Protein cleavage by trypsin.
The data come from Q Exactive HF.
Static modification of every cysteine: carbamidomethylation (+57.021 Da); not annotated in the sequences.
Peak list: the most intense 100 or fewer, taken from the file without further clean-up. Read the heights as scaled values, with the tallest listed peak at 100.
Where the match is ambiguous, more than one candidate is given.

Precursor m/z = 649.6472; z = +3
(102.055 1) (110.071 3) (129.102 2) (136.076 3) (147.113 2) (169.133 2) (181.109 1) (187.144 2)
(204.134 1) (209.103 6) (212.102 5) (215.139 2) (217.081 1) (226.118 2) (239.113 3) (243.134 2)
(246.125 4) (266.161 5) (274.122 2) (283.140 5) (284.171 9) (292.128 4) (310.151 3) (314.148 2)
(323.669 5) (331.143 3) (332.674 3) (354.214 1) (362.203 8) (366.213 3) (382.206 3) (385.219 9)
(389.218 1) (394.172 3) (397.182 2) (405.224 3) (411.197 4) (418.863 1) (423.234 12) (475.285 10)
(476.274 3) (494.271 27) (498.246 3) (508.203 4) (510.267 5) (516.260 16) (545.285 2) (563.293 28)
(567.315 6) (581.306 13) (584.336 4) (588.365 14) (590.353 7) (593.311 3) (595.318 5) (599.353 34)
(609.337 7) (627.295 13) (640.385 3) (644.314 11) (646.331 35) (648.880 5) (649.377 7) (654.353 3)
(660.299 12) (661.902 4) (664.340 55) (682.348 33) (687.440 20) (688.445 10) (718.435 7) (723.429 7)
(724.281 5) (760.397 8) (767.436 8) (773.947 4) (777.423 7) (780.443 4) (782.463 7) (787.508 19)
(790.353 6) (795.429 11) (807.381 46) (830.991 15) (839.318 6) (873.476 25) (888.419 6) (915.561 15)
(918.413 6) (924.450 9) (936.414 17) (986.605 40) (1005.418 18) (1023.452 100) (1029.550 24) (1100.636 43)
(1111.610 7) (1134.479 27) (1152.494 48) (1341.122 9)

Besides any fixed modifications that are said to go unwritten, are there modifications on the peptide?
Nope.

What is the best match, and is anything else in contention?
HATLASTLESEYQMTHK
Reliability: 99%

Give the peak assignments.
147.113: y1+; 284.171: y2+; 385.219: y3+; 516.260: y4+; 644.314: y5+; 807.381: y6+; 936.414: y7+; 1023.452: y8+; 1152.494: y9+; 209.103: b2+; 310.151: b3+; 423.234: b4+; 494.271: b5+; 581.306: b6+; 682.348: b7+; 795.429: b8+; 129.102: y1-H2O+; 266.161: y2-H2O+; 498.246: y4-H2O+; 627.295: y5-NH3+; 314.148: y5-NH3++; 790.353: y6-NH3+; 918.413: y7-H2O+; 1134.479: y9-H2O+; 405.224: b4-H2O+; 563.293: b6-H2O+; 664.340: b7-H2O+; 332.674: b7-H2O++; 777.423: b8-H2O+; 389.218: b8-H2O++; 181.109: a2+; 654.353: a7+; 767.436: a8+; 187.144: TL-CO internal; 215.139: TL internal; 217.081: ES internal; 239.113: TH internal; 243.134: LE internal; 292.128: YQ internal; 508.203: SEYQ internal; 102.055: immonium E; 110.071: immonium H; 136.076: immonium Y
Probably mixed in: VPNAQVVILGTGK, charge 2, m/z 648.39; its peaks: 204.134: y2+; 362.203: y4+; 382.206: b4+; 475.285: y5+; 510.267: b5+; 609.337: b6+; 687.440: y7+